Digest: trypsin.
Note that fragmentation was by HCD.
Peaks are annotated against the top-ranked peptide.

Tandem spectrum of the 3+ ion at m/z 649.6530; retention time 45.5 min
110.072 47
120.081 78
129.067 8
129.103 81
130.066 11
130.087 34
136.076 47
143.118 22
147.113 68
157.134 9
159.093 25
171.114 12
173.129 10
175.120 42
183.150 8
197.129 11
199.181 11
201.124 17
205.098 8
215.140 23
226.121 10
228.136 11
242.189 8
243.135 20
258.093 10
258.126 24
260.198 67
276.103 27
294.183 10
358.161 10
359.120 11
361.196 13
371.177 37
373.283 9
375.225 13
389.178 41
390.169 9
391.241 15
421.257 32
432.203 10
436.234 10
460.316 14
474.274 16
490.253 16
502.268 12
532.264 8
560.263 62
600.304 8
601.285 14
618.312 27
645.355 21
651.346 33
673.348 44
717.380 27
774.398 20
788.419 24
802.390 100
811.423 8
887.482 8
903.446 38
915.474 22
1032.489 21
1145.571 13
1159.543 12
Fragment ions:
* 129.10 = y1-H2O
* 130.09 = y1-NH3
* 143.12 = int. AV-CO
* 147.11 = y1
* 171.11 = int. AV
* 215.14 = int. LE-CO
* 228.14 = int. VQ
* 242.19 = y2-H2O
* 243.14 = int. LE
* 258.09 = int. GMS-H2O
* 260.20 = y2
* 276.10 = int. GMS
* 358.16 = int. LED
* 359.12 = int. QDD
* 375.23 = y3
* 432.20 = b4
* 490.25 = y4
* 560.26 = b5
* 600.30 = y5-H2O
* 601.29 = y5-NH3
* 618.31 = y5
* 645.36 = a6
* 673.35 = b6
* 717.38 = y6
* 774.40 = a7
* 788.42 = y7
* 802.39 = b7
* 887.48 = a8
* 903.45 = y8
* 915.47 = b8
* 1032.49 = y9
* 1145.57 = y10
* 1159.54 = b10
Assignment: RGMSQLELEDAVQDDLK
Certainty: 99%
Calculated mass: 1945.9415 Da
Bond coverage: 13 of 16
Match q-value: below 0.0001
Observed mass: 1945.937 Da